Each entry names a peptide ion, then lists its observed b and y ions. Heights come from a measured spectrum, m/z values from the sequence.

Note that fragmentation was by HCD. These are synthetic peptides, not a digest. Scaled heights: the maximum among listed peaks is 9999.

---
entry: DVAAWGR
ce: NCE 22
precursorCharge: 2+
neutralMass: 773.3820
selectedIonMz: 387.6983
peakList:
  175.119: 200  # y_1
  215.103: 3401  # b_2
  232.140: 400  # y_2
  280.651: 200  # y_5++
  286.140: 1100  # b_3
  357.177: 300  # b_4
  418.220: 1700  # y_3
  489.257: 2500  # y_4
  560.294: 9999  # y_5

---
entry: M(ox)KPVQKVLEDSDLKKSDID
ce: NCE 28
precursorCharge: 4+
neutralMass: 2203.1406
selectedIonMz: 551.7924
peakList:
  134.045: 1915  # y_1
  247.129: 1489  # y_2
  276.138: 3191  # b_2
  364.710: 638  # b_6++
  409.735: 8510  # y_7++
  414.244: 2766  # b_7++
  470.786: 1064  # b_8++
  472.259: 1277  # b_4
  492.919: 213  # y_13+++
  510.764: 2978  # y_9++
  568.278: 1064  # y_10++
  577.283: 1277  # y_5
  592.821: 2340  # b_10++
  600.317: 1701  # b_5
  615.005: 425  # b_16+++
  632.799: 2127  # y_11++
  636.337: 425  # b_11++
  643.677: 9999  # y_17+++
  653.347: 3830  # b_17+++
  686.376: 2127  # y_18+++
  689.341: 8085  # y_12++
  691.042: 1277  # b_18+++
  693.850: 4892  # b_12++
  705.378: 1277  # y_6
  728.412: 851  # b_6
  738.875: 4467  # y_13++
  802.923: 1489  # y_14++
  827.481: 425  # b_7
  866.952: 425  # y_15++

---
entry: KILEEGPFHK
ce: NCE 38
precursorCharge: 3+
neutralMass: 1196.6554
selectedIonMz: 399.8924
peakList:
  147.113: 2417  # y_1
  242.186: 989  # b_2
  264.650: 1758  # y_4++
  284.172: 9999  # y_2
  293.161: 989  # y_5++
  355.270: 2307  # b_3
  431.240: 3846  # y_3
  484.313: 1868  # b_4
  528.293: 2747  # y_4
  585.314: 3626  # y_5
  613.356: 220  # b_5
  714.357: 1208  # y_6
  843.400: 1208  # y_7
  956.484: 549  # y_8

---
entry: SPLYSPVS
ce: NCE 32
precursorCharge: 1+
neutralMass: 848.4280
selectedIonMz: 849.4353
peakList:
  185.092: 4499  # b_2
  298.176: 9999  # b_3
  302.171: 7797  # y_3
  389.203: 4299  # y_4
  461.239: 4599  # b_4
  548.271: 5898  # b_5

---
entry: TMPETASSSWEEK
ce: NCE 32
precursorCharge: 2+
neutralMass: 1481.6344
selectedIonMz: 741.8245
peakList:
  147.113: 800  # y_1
  233.095: 1200  # b_2
  276.155: 1000  # y_2
  405.198: 300  # y_3
  591.277: 400  # y_4
  625.780: 9999  # y_11++
  678.309: 900  # y_5
  765.341: 1500  # y_6
  852.373: 3401  # y_7
  923.411: 2800  # y_8
  1024.458: 7797  # y_9
  1153.501: 1999  # y_10
  1250.554: 5200  # y_11

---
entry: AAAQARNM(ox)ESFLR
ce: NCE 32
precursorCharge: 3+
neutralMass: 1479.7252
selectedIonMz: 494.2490
peakList:
  143.081: 3908  # b_2
  175.119: 1034  # y_1
  214.119: 575  # b_3
  288.203: 230  # y_2
  342.177: 230  # b_4
  435.271: 460  # y_3
  522.303: 1839  # y_4
  534.766: 804  # y_8++
  570.285: 5864  # y_9++
  634.314: 5058  # y_10++
  651.346: 804  # y_5
  669.833: 9999  # y_11++
  705.351: 2413  # y_12++
  912.424: 230  # y_7

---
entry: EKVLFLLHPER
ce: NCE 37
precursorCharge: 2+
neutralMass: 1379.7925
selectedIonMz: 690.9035
peakList:
  175.119: 3701  # y_1
  258.145: 2600  # b_2
  304.162: 500  # y_2
  357.213: 5400  # b_3
  382.724: 200  # y_6++
  401.214: 6801  # y_3
  456.259: 400  # y_7++
  470.297: 900  # b_4
  512.801: 200  # y_8++
  538.273: 5800  # y_4
  562.335: 200  # y_9++
  617.366: 400  # b_5
  626.382: 300  # y_10++
  651.357: 5497  # y_5
  730.450: 300  # b_6
  764.441: 6401  # y_6
  911.510: 9999  # y_7
  1024.594: 8900  # y_8
  1123.662: 4499  # y_9

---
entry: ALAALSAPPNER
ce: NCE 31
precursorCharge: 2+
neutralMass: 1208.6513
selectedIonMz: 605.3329
peakList:
  175.119: 400  # y_1
  185.128: 2400  # b_2
  256.166: 4799  # b_3
  327.203: 3501  # b_4
  440.287: 500  # b_5
  515.257: 400  # y_4
  527.319: 300  # b_6
  598.356: 100  # b_7
  612.310: 9999  # y_5
  683.347: 3100  # y_6
  770.379: 8300  # y_7
  883.463: 3100  # y_8
  954.500: 1400  # y_9
  1025.537: 1200  # y_10

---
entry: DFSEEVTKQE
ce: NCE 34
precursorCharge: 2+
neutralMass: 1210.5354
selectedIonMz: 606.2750
peakList:
  148.060: 4799  # y_1
  263.103: 9999  # b_2
  276.119: 5297  # y_2
  350.135: 2900  # b_3
  404.214: 6899  # y_3
  479.177: 800  # b_4
  505.262: 7099  # y_4
  604.330: 3899  # y_5
  608.220: 1600  # b_5
  707.288: 600  # b_6
  733.373: 3200  # y_6
  808.336: 400  # b_7
  862.415: 1300  # y_7
  949.447: 3300  # y_8
  1064.490: 600  # b_9

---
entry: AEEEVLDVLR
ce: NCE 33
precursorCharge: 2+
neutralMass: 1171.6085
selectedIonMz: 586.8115
peakList:
  175.119: 1600  # y_1
  201.087: 7699  # b_2
  288.203: 1300  # y_2
  308.195: 200  # y_5++
  330.130: 1700  # b_3
  357.729: 200  # y_6++
  387.271: 3798  # y_3
  459.172: 1600  # b_4
  502.298: 5800  # y_4
  558.241: 400  # b_5
  615.382: 9999  # y_5
  714.451: 6298  # y_6
  843.493: 4799  # y_7
  972.536: 6699  # y_8
  1101.579: 200  # y_9

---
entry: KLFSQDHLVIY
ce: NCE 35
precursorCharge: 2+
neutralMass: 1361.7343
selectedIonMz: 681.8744
peakList:
  182.081: 900  # y_1
  242.186: 500  # b_2
  295.165: 1600  # y_2
  389.255: 300  # b_3
  428.719: 9999  # b_7++
  485.261: 5800  # b_8++
  534.795: 2099  # b_9++
  591.338: 300  # b_10++
  604.345: 200  # b_5
  719.372: 1400  # b_6
  856.431: 3501  # b_7
  969.515: 1100  # b_8
  1068.584: 900  # b_9
  1121.563: 100  # y_9